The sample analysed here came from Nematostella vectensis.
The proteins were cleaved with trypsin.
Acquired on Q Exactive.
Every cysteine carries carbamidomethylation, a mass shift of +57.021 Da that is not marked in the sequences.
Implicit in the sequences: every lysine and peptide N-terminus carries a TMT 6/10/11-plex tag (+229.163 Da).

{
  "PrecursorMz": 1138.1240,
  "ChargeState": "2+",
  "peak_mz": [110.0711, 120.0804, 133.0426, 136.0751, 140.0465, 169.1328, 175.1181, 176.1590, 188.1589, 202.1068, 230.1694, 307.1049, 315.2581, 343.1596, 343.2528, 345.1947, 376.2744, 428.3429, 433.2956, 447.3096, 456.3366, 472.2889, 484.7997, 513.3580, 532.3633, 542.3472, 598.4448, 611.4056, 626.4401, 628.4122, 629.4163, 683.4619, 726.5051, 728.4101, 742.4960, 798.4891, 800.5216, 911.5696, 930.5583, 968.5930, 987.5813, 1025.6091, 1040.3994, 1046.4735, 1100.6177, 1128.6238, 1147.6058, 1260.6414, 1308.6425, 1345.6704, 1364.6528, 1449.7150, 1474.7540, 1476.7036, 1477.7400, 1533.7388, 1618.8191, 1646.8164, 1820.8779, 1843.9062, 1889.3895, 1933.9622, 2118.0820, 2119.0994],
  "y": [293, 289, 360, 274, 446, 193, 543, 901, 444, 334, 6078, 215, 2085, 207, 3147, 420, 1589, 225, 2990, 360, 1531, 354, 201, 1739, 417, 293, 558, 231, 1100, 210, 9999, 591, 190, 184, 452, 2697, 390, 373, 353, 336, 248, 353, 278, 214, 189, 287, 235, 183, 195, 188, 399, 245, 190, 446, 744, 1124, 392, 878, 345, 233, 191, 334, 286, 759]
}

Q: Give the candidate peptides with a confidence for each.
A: ILGLGDLGCCGMGIPVGK - firm

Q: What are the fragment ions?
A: 133.0426 (C(cam) immonium) | 230.1694 (cleaved tag) | 315.2581 (a1) | 343.1596 (int GLGD) | 343.2528 (b1) | 376.2744 (y1) | 428.3429 (a2) | 433.2956 (y2) | 456.3366 (b2) | 513.3580 (b3) | 532.3633 (y3) | 598.4448 (a4) | 611.4056 (y4-H2O) | 626.4401 (b4) | 629.4163 (y4) | 683.4619 (b5) | 742.4960 (y5) | 798.4891 (b6) | 911.5696 (b7) | 930.5583 (y7) | 968.5930 (b8) | 987.5813 (y8) | 1128.6238 (b9) | 1147.6058 (y9) | 1345.6704 (b11) | 1364.6528 (y11) | 1476.7036 (b12) | 1477.7400 (y12) | 1533.7388 (b13) | 1618.8191 (a14) | 1646.8164 (b14)

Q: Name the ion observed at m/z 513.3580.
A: m/z 513.3580 represents b3, namely the first 3 residues (ILG), charge 1+.

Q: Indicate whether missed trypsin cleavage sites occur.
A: No.

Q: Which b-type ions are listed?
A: b1, b2, b3, b4, b5, b6, b7, b8, b9, b11, b12, b13 and b14.

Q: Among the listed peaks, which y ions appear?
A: y1, y2, y3, y4, y5, y7, y8, y9, y11 and y12.